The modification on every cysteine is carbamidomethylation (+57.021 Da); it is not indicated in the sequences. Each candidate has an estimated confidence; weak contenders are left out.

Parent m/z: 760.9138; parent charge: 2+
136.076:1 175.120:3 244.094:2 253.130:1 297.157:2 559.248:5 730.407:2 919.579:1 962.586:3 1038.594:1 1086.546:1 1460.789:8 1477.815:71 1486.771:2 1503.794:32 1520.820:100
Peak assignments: y(1) at 175.120, y(8) at 962.586, b(5) at 559.248, b(9)-17 at 1086.546, parent at 1520.820
Interpretation: REGTDLFLK[Carbamyl]SGVR
ID confidence: tentative
Other contenders: -

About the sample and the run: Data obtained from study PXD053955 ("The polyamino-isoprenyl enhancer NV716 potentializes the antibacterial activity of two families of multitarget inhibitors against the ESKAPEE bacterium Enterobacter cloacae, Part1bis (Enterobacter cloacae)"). The biological material was derived from Enterobacter cloacae. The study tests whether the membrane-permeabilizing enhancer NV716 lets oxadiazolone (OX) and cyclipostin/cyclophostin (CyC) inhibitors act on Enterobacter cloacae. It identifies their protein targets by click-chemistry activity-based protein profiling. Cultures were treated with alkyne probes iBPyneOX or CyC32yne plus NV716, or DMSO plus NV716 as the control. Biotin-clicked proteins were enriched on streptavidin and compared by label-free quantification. Sample details: strain: ATCC 23355; material: cell lysate; extract: streptavidin enrichment of click-labelled proteins. Protease used: trypsin. The mass spectrometer was Q Exactive Plus. These are deconvoluted peaks, so an ion of higher charge, the precursor included, can appear at its 1+ m/z.